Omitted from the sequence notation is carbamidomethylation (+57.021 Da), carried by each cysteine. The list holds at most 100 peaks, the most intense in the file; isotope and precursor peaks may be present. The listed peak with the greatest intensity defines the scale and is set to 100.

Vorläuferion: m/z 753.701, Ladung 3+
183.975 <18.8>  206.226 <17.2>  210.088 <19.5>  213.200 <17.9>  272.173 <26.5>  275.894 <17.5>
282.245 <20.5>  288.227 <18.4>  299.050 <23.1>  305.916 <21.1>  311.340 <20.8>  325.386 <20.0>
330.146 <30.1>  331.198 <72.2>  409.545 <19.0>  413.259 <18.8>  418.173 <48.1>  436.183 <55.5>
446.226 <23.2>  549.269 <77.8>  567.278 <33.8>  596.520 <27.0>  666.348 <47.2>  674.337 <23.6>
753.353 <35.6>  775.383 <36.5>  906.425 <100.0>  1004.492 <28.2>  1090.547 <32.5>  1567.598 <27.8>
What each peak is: 331.198 = y3; 436.183 = b5-18; 446.226 = y4; 549.269 = b6-18; 567.278 = b6; 666.348 = b7; 674.337 = y6; 775.383 = y7; 906.425 = y8; 1090.547 = y10
Leading candidate: (pyro)-QPGSTIVAGDIM(ox)AIMTLDDPSK (fairly confident)
Modifications: cyclisation to pyroglutamate on the N-terminus and oxidation on M12
Elemental formula: C96H159N23O35S2
Monoisotopic mass: 2258.0810 Da
Organism: Saccharomyces cerevisiae
Neutral mass: 2258.081 Da
Stretches of unproven order: Q1-I6, A8-M12, A13-I14, L17-D18, P20-K22

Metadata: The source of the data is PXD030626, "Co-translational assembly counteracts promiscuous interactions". The material is from Saccharomyces cerevisiae. Conditions of this sample: material: affinity pull-down eluate. Peptides were produced with trypsin as the protease. Spectrometer: Orbitrap Fusion Lumos. Charge deconvolution was applied to those fragments whose charge was readable.